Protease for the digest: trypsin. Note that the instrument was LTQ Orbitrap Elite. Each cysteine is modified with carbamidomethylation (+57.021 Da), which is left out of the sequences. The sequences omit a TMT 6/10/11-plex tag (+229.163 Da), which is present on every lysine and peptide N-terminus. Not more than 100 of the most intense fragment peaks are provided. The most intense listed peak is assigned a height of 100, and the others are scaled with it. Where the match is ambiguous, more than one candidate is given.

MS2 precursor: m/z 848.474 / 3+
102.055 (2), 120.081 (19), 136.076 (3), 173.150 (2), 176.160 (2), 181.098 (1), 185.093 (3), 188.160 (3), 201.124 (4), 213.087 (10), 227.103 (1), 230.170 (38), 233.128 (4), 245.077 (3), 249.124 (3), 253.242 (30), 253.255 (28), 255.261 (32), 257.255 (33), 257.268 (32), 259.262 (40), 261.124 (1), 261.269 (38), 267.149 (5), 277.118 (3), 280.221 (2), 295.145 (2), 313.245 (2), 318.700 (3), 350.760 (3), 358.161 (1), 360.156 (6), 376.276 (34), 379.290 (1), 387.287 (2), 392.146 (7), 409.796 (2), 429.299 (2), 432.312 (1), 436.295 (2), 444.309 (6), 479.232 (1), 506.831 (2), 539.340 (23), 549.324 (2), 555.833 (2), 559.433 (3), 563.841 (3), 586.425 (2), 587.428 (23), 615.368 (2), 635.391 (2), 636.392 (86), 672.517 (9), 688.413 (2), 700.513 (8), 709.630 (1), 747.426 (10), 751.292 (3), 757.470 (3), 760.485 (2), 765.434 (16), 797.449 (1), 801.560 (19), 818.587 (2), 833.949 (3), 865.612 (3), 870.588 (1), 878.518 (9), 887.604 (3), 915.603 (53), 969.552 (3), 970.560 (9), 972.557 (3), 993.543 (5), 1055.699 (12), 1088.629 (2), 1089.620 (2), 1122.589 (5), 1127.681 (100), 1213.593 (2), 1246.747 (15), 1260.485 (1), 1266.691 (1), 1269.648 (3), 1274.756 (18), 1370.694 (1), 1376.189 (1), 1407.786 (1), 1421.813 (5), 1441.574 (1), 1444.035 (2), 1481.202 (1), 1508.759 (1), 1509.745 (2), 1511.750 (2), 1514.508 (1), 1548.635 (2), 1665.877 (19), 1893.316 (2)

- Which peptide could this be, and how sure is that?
  KITNPDFFEDLEPYK, near certain

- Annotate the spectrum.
  Imm-E (102.055); Imm-F (120.081); Imm-Y (136.076); PD-28 internal (185.093); PD internal (213.087); EP internal (227.103); whole tag (230.170); PY-28 internal (233.128); ED internal (245.077); FE-28 internal (249.124); PY internal (261.124); FF-28 internal (267.149); FE internal (277.118); FF internal (295.145); y3^2+ (318.700); b2^2+ (350.760); EDL internal (358.161); PDF internal (360.156); y1 (376.276); FED internal (392.146); b5^2+ (506.831); y2 (539.340); b6-17^2+ (555.833); a1 (559.433); b1 (587.428); y3 (636.392); a2 (672.517); b2 (700.513); y4-18 (747.426); PDFFED internal (751.292); y4 (765.434); b3 (801.560); y5 (878.518); a4 (887.604); b4 (915.603); y6 (993.543); y7 (1122.589); b6 (1127.681); y8 (1269.648); b7 (1274.756); b8 (1421.813); b10 (1665.877)

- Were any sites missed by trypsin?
  Total missed: 1 (after K1).